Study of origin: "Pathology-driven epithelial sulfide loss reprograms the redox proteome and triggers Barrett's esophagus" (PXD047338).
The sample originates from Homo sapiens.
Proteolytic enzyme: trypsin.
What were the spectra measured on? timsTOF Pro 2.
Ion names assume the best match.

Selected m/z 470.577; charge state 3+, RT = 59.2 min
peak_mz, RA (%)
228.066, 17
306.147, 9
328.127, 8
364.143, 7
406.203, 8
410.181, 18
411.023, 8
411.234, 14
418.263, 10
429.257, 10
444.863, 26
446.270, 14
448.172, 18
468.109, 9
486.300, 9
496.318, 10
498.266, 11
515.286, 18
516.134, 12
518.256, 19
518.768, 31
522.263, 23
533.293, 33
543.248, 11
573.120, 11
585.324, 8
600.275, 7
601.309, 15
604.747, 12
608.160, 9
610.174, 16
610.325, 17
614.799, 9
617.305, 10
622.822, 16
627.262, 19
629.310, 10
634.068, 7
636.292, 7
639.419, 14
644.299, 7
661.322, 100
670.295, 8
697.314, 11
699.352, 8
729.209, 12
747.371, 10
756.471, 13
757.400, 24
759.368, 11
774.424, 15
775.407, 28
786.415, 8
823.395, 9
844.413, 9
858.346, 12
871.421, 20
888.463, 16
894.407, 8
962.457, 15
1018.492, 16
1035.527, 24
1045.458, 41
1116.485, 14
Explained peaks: y8^2+ 518.256; b4 522.263; y10-H2O^2+ 622.822; y5-NH3 644.299; y5 661.322; y6 774.424; y7-NH3 871.421; y7 888.463; y8-NH3 1018.492; y8 1035.527
Best candidate: FQVFNIQDKDR
Confidence: 90%
Residues the ladder does not order: F1-V3, Q7-R11